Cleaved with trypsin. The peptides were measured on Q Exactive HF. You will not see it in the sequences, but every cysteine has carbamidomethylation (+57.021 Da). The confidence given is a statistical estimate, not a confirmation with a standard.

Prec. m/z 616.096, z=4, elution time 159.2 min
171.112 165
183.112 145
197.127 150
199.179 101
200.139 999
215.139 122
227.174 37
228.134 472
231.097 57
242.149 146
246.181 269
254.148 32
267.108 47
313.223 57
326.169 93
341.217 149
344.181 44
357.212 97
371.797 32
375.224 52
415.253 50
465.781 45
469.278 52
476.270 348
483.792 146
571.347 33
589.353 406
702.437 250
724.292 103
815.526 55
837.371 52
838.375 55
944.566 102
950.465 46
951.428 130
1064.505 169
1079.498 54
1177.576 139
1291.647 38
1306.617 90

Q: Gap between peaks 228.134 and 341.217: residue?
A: Observed 113.083, residue mass 113.084, matched to leucine or isoleucine (L/I).

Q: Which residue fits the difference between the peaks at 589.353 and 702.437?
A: The distance between the peaks is 113.084, which fits the residue mass of leucine or isoleucine (L/I), 113.084.

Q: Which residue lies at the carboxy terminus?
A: Residue: lysine (K).

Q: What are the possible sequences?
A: NILGAVGAEAEHELIELLLTEVK, 99%

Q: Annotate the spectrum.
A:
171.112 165 internal LG
183.112 145 unknown
197.127 150 internal LT-H2O
199.179 101 internal IL-CO
200.139 999 a2
215.139 122 internal LT
227.174 37 internal IL
228.134 472 b2
231.097 57 internal TE
242.149 146 internal LGA
246.181 269 y2
254.148 32 unknown
267.108 47 internal EH
313.223 57 a3
326.169 93 internal LTE-H2O
341.217 149 b3
344.181 44 internal LTE
357.212 97 y3-H2O
371.797 32 unknown
375.224 52 y3
415.253 50 unknown
465.781 45 unknown
469.278 52 b5
476.270 348 y4
483.792 146 unknown
571.347 33 y5-H2O
589.353 406 y5
702.437 250 y6
724.292 103 unknown
815.526 55 y7
837.371 52 unknown
838.375 55 unknown
944.566 102 y8
950.465 46 unknown
951.428 130 unknown
1064.505 169 unknown
1079.498 54 unknown
1177.576 139 unknown
1291.647 38 unknown
1306.617 90 unknown

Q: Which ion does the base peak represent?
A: The peak at m/z 200.139 is the ion a2, which here means the first 2 residues (NI), charge 1+, minus CO.

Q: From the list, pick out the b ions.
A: b2, b3 and b5.

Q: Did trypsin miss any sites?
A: None were missed.

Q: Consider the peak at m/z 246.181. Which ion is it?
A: At m/z 246.181 the ion is y2, which denotes the last 2 residues (VK), charge 1+.